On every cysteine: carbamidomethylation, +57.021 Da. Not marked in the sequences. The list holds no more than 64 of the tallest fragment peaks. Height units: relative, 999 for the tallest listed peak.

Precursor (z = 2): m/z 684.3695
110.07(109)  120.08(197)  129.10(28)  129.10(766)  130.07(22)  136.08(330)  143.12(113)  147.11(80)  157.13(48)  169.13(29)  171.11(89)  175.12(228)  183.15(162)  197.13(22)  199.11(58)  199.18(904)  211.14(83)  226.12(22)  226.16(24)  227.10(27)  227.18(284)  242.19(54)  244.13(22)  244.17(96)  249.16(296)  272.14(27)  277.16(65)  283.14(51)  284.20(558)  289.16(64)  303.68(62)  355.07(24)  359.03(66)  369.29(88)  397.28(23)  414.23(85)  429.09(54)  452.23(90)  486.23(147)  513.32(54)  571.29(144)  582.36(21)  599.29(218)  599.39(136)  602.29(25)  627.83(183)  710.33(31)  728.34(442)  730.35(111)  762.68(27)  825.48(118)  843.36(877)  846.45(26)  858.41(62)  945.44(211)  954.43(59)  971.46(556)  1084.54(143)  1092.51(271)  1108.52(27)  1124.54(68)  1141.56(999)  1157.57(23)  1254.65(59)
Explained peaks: immonium F (120.08), immonium Y (136.08), int(IG-CO) (143.12), int(IG) (171.11), y1 (175.12), a2 (199.18), b2 (227.18), int(LK) (242.19), int(KD) (244.13), y2-NH3 (272.14), b3 (284.20), y2 (289.16), a4 (369.29), b4 (397.28), int(GLKD) (414.23), y3 (452.23), y7 2+ (486.23), y9 2+ (571.29), y4 (599.29), y10 2+ (627.83), y5-H2O (710.33), y5 (728.34), y6 (843.36), y7-NH3 (954.43), y7 (971.46), y8 (1084.54), y9-NH3 (1124.54), y9 (1141.56), y10 (1254.65)
Ranked matches: {"IIGLKDEFYNR": "near certain"}
Mods: none
Formula: C63H98N16O18
Monoisotopic mass: 1366.7245 Da
Mass error: -0.0 ppm
Neutral mass: 1366.724 Da

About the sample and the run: Experimental condition: material: SDS-PAGE gel band of immunoprecipitate; treatment: immunoprecipitation with monoclonal antibody; extract: antibody pull-down, in-gel digest. Peptides were produced with trypsin as the protease. Dissociation method: HCD.